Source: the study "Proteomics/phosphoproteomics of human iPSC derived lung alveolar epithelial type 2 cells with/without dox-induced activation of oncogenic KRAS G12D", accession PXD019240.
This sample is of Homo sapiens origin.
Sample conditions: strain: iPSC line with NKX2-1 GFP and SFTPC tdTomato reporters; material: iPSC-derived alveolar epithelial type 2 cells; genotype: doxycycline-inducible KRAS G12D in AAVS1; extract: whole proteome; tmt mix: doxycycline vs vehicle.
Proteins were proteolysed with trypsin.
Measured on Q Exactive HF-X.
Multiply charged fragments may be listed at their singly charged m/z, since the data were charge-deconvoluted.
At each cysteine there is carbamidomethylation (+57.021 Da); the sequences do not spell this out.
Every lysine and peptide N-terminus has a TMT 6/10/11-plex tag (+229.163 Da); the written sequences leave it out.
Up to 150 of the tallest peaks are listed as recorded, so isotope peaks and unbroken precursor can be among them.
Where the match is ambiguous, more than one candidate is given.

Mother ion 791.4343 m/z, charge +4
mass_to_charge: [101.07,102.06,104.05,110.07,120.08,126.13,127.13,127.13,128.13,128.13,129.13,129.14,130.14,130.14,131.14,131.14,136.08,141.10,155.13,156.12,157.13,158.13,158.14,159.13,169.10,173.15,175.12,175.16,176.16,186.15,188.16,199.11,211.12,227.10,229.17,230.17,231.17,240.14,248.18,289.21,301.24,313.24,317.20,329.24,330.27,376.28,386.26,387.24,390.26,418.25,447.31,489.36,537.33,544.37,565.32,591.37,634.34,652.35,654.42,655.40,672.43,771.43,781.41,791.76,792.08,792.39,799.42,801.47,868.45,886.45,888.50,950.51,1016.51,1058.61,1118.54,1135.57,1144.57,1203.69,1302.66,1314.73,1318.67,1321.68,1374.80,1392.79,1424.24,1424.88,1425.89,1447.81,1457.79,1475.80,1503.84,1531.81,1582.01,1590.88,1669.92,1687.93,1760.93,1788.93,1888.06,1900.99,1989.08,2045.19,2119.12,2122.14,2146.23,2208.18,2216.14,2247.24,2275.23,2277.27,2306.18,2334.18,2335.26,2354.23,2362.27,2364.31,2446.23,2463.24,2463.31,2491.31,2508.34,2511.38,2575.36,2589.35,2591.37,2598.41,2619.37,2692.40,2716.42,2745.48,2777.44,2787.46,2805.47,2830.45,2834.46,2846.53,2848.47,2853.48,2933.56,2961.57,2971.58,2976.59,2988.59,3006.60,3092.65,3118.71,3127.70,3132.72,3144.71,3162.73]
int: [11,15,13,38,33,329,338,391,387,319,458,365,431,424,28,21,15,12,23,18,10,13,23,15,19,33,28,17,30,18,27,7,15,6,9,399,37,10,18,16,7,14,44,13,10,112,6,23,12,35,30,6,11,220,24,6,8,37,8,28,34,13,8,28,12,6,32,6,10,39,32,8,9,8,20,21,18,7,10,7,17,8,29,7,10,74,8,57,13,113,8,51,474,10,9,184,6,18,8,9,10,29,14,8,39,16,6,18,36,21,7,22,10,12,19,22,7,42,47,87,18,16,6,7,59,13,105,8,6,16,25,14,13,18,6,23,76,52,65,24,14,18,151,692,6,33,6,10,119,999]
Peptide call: STFSFSMTKPSEKESEQPAK (almost certain)
Mods: only the fixed ones | Elemental formula: C129[13C]16H232N28[15N]4O43S | Backbone bonds with an ion: 18 of 19 | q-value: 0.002
Assignments: [(101.07, "immonium Q"), (102.06, "immonium E"), (104.05, "immonium M"), (120.08, "immonium F"), (126.13, "reporter ion"), (127.13, "reporter ion"), (127.13, "reporter ion"), (128.13, "reporter ion"), (128.13, "reporter ion"), (129.13, "reporter ion"), (129.14, "reporter ion"), (130.14, "reporter ion"), (130.14, "reporter ion"), (131.14, "reporter ion"), (131.14, "reporter ion"), (230.17, "tag ion"), (231.17, "tag ion M+1"), (289.21, "a1"), (317.20, "b1"), (376.28, "y1"), (390.26, "a2"), (418.25, "b2"), (447.31, "y2"), (537.33, "a3"), (544.37, "y3"), (565.32, "b3"), (634.34, "b4-H2O"), (652.35, "b4"), (654.42, "y4-H2O"), (655.40, "y4-NH3"), (672.43, "y4"), (771.43, "a5"), (781.41, "b5-H2O"), (799.42, "b5"), (801.47, "y5"), (868.45, "b6-H2O"), (886.45, "b6"), (888.50, "y6"), (1118.54, "b8"), (1374.80, "y8"), (1447.81, "a9"), (1457.79, "b9-H2O"), (1475.80, "b9"), (1503.84, "y9"), (1590.88, "y10"), (1669.92, "y11-H2O"), (1687.93, "y11"), (1760.93, "a12"), (1788.93, "b12"), (2045.19, "y12"), (2146.23, "y13"), (2247.24, "a14"), (2275.23, "b14"), (2277.27, "y14"), (2362.27, "b15"), (2364.31, "y15"), (2463.31, "a16"), (2491.31, "b16"), (2511.38, "y16"), (2591.37, "a17"), (2598.41, "y17"), (2619.37, "b17"), (2716.42, "b18"), (2745.48, "y18"), (2787.46, "b19"), (2846.53, "y19"), (3162.73, "precursor")]